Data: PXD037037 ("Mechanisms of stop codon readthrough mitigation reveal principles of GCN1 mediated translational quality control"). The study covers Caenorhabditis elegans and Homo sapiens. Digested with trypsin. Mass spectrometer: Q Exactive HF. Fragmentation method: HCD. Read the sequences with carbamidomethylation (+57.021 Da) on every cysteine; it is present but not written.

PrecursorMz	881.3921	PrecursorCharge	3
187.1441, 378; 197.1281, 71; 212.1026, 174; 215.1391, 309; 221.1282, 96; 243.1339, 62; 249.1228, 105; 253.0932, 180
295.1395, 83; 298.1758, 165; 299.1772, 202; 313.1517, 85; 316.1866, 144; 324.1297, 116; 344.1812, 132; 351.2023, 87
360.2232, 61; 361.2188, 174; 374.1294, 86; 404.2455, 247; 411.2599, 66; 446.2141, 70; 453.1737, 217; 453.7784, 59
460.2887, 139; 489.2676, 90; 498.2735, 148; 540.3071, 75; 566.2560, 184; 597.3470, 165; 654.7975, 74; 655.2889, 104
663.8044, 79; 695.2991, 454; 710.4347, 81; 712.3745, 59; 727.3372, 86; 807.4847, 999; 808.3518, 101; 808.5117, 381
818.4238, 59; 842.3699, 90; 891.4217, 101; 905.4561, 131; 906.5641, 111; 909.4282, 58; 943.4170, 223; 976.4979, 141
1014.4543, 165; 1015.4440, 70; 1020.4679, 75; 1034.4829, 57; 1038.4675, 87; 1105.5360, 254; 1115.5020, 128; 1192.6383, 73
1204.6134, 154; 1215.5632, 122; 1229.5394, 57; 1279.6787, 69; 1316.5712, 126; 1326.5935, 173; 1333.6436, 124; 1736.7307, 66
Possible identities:
1. DHAELEITEYDPNTATDNDFGFK	secure, 99%
Elemental formula: C115H164N28O44 | Calculated monoisotopic mass: 2641.1456 Da | Share of listed intensity explained: 37% | Cleavages seen: 17 of 22 | Protein: Myelin regulatory factor homolog 2 (myrf-2, D9PTN5) | Position in protein: 823-845 | Organism: Caenorhabditis elegans
Matched peaks:
- b(2), 253.0932
- internal PNT-18, 295.1395
- internal PNT, 313.1517
- b(3), 324.1297
- internal EIT, 344.1812
- y(3), 351.2023
- b(8)-18(2+), 446.2141
- b(4), 453.1737
- y(4), 498.2735
- b(5), 566.2560
- y(12)-18(2+), 654.7975
- y(12)-17(2+), 655.2889
- y(12)(2+), 663.8044
- b(6), 695.2991
- y(6), 727.3372
- y(7), 842.3699
- b(8)-18, 891.4217
- b(8), 909.4282
- y(8), 943.4170
- y(9), 1014.4543
- b(18)(2+), 1015.4440
- b(9)-18, 1020.4679
- b(9), 1038.4675
- y(10), 1115.5020
- y(11), 1229.5394
- b(11), 1316.5712
- y(12), 1326.5935
Likely interfering peptide: TITLEVEASDTIENVK, 2+, precursor 881.46. Ions: b(2) 215.1391, b(3) 316.1866, y(3) 360.2232, y(4) 489.2676, y(7) 818.4238, y(8) 905.4561, y(9) 976.4979, y(10) 1105.5360, y(11) 1204.6134, y(12) 1333.6436